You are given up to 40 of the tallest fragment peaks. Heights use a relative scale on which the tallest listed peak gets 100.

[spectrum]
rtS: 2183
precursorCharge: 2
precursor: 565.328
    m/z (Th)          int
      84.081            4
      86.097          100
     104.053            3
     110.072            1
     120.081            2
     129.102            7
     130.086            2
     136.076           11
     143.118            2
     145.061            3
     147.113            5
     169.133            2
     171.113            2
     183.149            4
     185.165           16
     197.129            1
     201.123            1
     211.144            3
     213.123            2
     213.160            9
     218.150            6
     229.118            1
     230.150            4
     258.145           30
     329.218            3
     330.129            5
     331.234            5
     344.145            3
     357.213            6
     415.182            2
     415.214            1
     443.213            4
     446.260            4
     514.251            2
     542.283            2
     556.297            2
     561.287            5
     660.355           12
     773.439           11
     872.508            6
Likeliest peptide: SGIVIVDDLAK (very strong)
Molecular formula: C50H88N12O17; Calculated monoisotopic mass: 1128.6390 Da; Matched intensity: 88%; Cleavages seen: 9 of 10; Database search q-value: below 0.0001; Source protein: 4-hydroxy-tetrahydrodipicolinate reductase (dapB, B6ENC8); Position in protein: 54-64; Taxon: Aliivibrio salmonicida; Precursor neutral mass: 1128.641 Da; Stretches of unproven order: S1-G2
Peak annotations:
- 147.11: y1
- 218.15: y2
- 331.23: y3
- 446.26: y4
- 561.29: y5
- 660.36: y6
- 773.44: y7
- 872.51: y8
- 145.06: b2
- 258.15: b3
- 357.21: b4
- 129.10: y1-H2O
- 130.09: y1-NH3
- 201.12: y2-NH3
- 230.15: a3
- 329.22: a4
- 143.12: int. GI-CO
- 171.11: int. GI
- 185.17: int. IV-CO
- 213.16: int. IV
- 229.12: int. DL
- 330.13: int. VDD
- 344.15: int. DDL
- 415.18: int. DDLA
- 443.21: int. IVDD
- 84.08: immonium K-NH3
- 86.10: immonium L/I

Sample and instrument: In terms of species, the sample is from Aliivibrio salmonicida LFI1238. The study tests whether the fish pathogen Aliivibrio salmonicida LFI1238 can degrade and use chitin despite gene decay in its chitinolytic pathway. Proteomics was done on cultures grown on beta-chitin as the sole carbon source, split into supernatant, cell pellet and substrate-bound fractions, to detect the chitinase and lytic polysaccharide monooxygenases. Recorded for this sample: strain: LFI1238; medium: minimal medium with 1% beta-chitin as sole carbon source; time: mid-exponential phase. Proteins were subjected to digestion with trypsin. Acquisition: HCD on Q Exactive.